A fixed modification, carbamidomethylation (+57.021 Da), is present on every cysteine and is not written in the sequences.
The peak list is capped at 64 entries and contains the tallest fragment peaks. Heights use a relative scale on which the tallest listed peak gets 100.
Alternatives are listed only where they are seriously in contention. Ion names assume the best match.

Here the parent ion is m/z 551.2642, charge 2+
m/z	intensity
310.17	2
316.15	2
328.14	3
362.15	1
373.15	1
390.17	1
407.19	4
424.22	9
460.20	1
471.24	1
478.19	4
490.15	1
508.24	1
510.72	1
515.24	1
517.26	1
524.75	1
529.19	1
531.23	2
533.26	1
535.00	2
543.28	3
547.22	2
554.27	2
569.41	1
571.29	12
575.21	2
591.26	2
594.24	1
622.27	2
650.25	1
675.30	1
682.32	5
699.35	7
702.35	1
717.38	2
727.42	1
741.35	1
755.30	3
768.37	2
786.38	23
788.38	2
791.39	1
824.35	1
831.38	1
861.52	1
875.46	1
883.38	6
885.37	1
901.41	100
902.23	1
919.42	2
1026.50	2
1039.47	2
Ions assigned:
310.17 → y2 +YK
424.22 → y3 +N
571.29 → y4 +F
699.35 → y5 +Q
786.38 → y6 +S
901.41 → y7 +D
316.15 → b3 +SID
531.23 → b5 +SQ
407.19 → y3-17
554.27 → y4-17
682.32 → y5-17
768.37 → y6-18
883.38 → y7-18
478.19 → internal-DSQF
Candidate: SIDSQFNYK (secure)
Molecular formula: C49H72N12O17 | Matched intensity: 75% | Bond coverage: 6 of 8 | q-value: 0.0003 | Protein's organism: Flavobacterium johnsoniae | Measured neutral mass: 1100.514 Da | Peptide ends: one end was not made by the enzyme | Residues whose order the peaks leave open: S1-I2, Y8-K9

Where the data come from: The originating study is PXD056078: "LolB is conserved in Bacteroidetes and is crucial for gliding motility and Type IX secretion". Material from Flavobacterium johnsoniae was analysed. Digestion: trypsin. MS used: timsTOF Pro.